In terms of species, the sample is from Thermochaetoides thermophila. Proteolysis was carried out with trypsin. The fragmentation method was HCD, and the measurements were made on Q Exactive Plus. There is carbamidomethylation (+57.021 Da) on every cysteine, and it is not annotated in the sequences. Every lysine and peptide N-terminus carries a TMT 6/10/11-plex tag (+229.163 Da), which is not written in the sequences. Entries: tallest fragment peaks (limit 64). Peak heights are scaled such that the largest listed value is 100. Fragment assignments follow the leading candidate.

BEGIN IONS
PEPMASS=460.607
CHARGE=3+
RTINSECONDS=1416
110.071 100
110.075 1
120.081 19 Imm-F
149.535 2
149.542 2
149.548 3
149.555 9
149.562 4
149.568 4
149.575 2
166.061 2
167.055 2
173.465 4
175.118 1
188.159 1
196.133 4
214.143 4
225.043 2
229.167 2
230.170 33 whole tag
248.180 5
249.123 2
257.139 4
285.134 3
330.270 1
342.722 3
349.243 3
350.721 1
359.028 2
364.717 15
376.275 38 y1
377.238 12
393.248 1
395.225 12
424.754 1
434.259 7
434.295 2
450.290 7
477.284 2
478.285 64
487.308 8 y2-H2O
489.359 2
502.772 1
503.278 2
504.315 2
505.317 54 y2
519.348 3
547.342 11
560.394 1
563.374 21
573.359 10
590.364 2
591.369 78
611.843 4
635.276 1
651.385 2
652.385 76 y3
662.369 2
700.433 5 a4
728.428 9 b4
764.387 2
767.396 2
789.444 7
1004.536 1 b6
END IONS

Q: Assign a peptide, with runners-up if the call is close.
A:
- LWQAFEK [0.90]

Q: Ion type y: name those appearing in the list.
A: y1, y2 and y3.

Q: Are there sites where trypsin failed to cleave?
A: Count: 0.

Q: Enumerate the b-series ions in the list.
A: b4 and b6.

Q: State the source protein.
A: SWIRM domain-containing protein (CTHT_0011140, G0S0T2, Chaetomium thermophilum), residues 390 to 396.